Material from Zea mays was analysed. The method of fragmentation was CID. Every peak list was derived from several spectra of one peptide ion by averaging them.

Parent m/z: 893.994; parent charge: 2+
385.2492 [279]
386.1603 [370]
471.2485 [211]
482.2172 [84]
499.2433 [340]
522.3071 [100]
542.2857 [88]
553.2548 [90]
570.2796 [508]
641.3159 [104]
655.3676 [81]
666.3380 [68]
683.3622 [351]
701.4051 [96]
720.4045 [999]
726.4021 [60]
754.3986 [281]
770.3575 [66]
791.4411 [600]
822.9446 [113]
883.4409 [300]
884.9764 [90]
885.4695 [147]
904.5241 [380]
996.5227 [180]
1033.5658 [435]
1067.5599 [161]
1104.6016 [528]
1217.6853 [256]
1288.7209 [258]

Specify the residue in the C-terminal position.
Arginine (R).

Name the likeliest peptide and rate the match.
* AAQDIALAELAPTHPIR: firm, 99%

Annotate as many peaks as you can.
385.2492 -> y(3) | 386.1603 -> b(4) | 471.2485 -> a(5) | 482.2172 -> b(5)-NH3 | 499.2433 -> b(5) | 522.3071 -> y(4) | 542.2857 -> a(6) | 553.2548 -> b(6)-NH3 | 570.2796 -> b(6) | 655.3676 -> a(7) | 666.3380 -> b(7)-NH3 | 683.3622 -> b(7) | 701.4051 -> y(13)++ | 720.4045 -> y(6) | 726.4021 -> a(8) | 754.3986 -> b(8) | 791.4411 -> y(7) | 822.9446 -> y(15)++ | 883.4409 -> b(9) | 884.9764 -> precursor-H2O++ | 885.4695 -> precursor-NH3++ | 904.5241 -> y(8) | 996.5227 -> b(10) | 1033.5658 -> y(9) | 1067.5599 -> b(11) | 1104.6016 -> y(10) | 1217.6853 -> y(11) | 1288.7209 -> y(12)

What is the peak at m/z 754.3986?
m/z 754.3986: b(8), the first 8 residues (AAQDIALA), charge 1+.

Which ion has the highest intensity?
The ion observed at m/z 720.4045 is y(6). It represents the last 6 residues (PTHPIR), charge 1+.